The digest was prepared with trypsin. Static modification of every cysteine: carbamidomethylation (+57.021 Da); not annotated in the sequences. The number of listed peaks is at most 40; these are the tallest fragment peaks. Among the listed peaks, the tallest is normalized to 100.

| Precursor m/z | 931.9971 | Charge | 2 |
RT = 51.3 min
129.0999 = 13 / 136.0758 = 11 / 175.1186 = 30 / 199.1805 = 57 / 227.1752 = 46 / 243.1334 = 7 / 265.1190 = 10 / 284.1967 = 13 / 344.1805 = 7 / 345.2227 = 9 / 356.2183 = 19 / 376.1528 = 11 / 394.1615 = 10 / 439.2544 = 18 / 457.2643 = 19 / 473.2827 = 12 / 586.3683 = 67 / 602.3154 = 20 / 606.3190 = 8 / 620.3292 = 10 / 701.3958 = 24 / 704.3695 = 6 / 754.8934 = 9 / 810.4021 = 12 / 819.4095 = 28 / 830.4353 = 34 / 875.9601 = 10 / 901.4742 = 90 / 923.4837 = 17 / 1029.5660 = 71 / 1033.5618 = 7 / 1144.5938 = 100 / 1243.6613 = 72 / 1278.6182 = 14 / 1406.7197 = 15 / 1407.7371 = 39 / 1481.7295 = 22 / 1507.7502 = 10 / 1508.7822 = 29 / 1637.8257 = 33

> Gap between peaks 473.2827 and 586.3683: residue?
Taking the difference yields 113.0856, in agreement with leucine or isoleucine (L/I), residue mass 113.0841.

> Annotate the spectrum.
immonium Y: 136.0758
y(1): 175.1186
a(2): 199.1805
b(2): 227.1752
IE internal: 243.1334
TY internal: 265.1190
IET internal: 344.1805
y(3): 345.2227
b(3): 356.2183
ETY-H2O internal: 376.1528
ETY internal: 394.1615
b(4)-H2O: 439.2544
b(4): 457.2643
y(4): 473.2827
y(5): 586.3683
b(5)-H2O: 602.3154
b(5): 620.3292
y(6): 701.3958
y(14)-NH3 2+: 810.4021
y(7): 830.4353
y(8): 901.4742
parent-NH3 2+: 923.4837
y(9): 1029.5660
b(9): 1033.5618
y(10): 1144.5938
y(11): 1243.6613
y(12): 1406.7197

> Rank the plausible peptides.
LIETYVDKAEDLQAVR
Chance of being right: 0.99

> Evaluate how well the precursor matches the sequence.
With a calculated m/z of 931.9965, the error comes to +0.6 ppm.

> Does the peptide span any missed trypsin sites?
1, on the C-terminal side of K8.

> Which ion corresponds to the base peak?
Peak at m/z 1144.5938, assigned y(10): the last 10 residues (DKAEDLQAVR), charge 1+.

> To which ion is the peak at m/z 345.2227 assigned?
The m/z 345.2227 peak is y(3), meaning the last 3 residues (AVR), charge 1+.